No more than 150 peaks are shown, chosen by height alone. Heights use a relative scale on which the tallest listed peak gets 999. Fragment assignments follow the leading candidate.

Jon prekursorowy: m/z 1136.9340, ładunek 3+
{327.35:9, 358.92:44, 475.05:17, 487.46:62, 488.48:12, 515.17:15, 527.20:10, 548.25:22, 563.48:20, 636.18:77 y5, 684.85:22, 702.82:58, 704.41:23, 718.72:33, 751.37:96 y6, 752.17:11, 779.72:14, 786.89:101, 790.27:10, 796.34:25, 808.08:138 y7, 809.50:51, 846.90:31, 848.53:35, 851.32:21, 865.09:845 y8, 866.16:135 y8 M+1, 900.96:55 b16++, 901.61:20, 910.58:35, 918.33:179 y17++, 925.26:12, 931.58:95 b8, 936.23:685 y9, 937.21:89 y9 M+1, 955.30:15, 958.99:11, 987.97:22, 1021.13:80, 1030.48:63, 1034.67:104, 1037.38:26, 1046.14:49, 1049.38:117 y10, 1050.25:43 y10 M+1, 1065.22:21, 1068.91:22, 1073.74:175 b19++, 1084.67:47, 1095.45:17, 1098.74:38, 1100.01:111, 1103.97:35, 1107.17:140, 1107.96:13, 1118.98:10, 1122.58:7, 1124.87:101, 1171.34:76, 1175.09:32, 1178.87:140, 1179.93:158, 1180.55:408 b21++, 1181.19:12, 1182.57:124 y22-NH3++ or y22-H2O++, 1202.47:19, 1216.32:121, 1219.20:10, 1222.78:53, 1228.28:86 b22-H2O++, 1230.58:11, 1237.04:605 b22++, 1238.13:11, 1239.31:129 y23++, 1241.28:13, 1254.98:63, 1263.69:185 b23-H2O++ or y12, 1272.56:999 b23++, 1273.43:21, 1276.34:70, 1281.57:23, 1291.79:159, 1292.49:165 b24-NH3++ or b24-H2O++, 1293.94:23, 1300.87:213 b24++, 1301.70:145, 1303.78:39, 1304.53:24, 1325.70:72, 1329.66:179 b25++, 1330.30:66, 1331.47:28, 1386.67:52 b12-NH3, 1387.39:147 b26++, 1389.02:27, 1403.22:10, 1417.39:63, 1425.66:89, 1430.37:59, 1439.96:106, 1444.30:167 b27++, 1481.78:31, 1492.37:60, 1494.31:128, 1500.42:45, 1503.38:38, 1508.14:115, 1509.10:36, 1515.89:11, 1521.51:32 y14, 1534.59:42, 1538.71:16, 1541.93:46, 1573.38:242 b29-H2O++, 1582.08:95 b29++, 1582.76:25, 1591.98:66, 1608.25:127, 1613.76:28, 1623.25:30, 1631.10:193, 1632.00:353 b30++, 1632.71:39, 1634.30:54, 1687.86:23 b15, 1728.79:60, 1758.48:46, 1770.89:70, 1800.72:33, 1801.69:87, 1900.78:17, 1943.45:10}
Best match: NLFLLTTKPVLYVANISEEDVIAGGDNEM[Oxidation]VK
Certainty: 0.99
Mods: oxidation on M29; Elemental formula: C152H246N36O50S; Calculated monoisotopic mass: 3407.7534 Da; Precursor error: +7.8 ppm; Explained intensity: 59%; Bonds covered: 15 of 30; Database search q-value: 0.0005; Source protein: Ribosome-binding ATPase YchF (ychF, A0A2T5IIE0); Protein positions: 193-223; Organism: Trichococcus patagoniensis; Order taken from the database: N1-K8, P9-A14, D20-V21, E28-M29

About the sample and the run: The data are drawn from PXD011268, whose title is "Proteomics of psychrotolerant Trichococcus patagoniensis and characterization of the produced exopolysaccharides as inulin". Sample organism: Trichococcus patagoniensis. Sample details: strain: DSM 18806T; material: cells; treatment: growth at 30 °C; extract: French press lysate, in-gel tryptic digest; fraction: gel slice b. The protease here was trypsin. Spectra were acquired by CID fragmentation; the instrument was LTQ Orbitrap. Fragments were measured at unit resolution, so match them within 0.5 m/z.